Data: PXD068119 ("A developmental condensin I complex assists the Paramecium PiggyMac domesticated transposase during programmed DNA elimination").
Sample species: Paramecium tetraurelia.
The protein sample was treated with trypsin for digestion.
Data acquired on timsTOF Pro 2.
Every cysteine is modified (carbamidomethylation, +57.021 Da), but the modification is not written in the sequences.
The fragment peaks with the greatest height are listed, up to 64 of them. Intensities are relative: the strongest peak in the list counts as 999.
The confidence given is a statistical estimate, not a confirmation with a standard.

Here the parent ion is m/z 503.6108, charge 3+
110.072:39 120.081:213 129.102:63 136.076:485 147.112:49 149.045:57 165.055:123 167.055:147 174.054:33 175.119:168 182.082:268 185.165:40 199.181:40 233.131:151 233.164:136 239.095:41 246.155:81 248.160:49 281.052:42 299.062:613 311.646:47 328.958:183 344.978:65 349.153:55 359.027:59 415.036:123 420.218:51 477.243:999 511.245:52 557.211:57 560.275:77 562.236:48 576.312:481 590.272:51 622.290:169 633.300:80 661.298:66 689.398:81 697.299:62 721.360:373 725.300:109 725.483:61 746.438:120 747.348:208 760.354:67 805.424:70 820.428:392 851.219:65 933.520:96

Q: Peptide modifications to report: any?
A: Negative.

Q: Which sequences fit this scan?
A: NQIHEVVLVGGSTR
Confidence: 0.99

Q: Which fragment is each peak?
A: 175.119 is y1 | 420.218 is y4 | 477.243 is y5 | 576.312 is y6 | 689.398 is y7 | 622.290 is b5 | 311.646 is b5 2+ | 721.360 is b6 | 820.428 is b7 | 933.520 is b8 | 110.072 is imm(H)

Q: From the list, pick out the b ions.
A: b5, b6, b7 and b8.